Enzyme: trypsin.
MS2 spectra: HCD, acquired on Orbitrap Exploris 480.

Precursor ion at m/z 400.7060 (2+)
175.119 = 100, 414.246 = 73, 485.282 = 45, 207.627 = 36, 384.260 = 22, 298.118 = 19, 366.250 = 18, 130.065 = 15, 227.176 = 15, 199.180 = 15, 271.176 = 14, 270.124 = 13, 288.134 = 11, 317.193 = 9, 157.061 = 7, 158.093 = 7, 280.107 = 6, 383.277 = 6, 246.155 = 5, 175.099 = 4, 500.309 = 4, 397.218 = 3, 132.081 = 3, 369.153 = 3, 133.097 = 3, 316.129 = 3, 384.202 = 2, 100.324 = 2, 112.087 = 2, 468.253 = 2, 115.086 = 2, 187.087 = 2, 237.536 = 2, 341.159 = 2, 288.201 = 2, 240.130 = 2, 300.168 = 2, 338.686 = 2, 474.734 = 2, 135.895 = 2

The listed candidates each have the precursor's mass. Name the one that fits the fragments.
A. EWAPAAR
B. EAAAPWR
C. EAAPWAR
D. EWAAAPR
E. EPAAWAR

Candidate A. Looking at matched b and y ions, we get 7 for A, 1 for B, 2 for C, 5 for D and 2 for E.

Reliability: 0.99
Peak labels: y1 175.119, y4 414.246, y5 485.282, y4²⁺ 207.627, b2-H2O 298.118, a2 288.134, y3 317.193, y1-NH3 158.093, y2 246.155, y4-NH3 397.218, b3-H2O 369.153, b2 316.129, imm. R-NH3 112.087, y5-NH3 468.253, y3-NH3 300.168